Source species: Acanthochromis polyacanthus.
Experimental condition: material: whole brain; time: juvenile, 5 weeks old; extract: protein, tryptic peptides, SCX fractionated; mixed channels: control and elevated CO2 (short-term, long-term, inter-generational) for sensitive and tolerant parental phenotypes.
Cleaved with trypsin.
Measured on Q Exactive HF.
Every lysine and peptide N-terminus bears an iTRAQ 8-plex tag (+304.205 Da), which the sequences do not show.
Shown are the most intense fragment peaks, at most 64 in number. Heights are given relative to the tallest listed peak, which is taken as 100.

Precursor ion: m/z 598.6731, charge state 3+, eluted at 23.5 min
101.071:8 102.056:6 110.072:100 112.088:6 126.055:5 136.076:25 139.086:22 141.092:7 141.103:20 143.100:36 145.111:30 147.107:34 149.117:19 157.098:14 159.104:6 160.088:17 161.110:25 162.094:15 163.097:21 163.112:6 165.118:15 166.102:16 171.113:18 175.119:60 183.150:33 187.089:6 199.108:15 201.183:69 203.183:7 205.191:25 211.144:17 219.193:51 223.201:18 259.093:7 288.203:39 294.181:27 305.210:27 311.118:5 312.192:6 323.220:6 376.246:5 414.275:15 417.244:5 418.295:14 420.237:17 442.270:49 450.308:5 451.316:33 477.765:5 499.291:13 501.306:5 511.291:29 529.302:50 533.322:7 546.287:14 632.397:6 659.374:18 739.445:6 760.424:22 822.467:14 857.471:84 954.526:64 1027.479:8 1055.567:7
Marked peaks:
ion	m/z
immonium E	102.056
immonium H	110.072
immonium R-17	112.088
internal-TP-28	171.113
y(1)	175.119
internal-PL-28	183.150
internal-TP	199.108
internal-PL	211.144
internal-EE	259.093
y(2)	288.203
internal-PLT-18	294.181
tag ion	305.210
internal-PLT	312.192
a(1)	414.275
y(3)	417.244
y(7)-18^2+	420.237
b(1)	442.270
y(8)^2+	477.765
a(2)	501.306
b(2)-18	511.291
b(2)	529.302
y(4)	546.287
y(5)	659.374
b(4)	739.445
y(6)	760.424
b(5)-18	822.467
y(7)	857.471
y(8)	954.526
y(9)	1055.567
Candidates, best first:
- HSPLTPPTLEELR [very high, 99%]
Modifications: only the fixed ones | Monoisotopic mass: 1792.9990 Da | Precursor error: -0.9 ppm | Backbone bonds with an ion: 11 of 12 | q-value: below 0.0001 | Precursor neutral mass: 1792.997 Da | Stretches of unproven order: P3-L4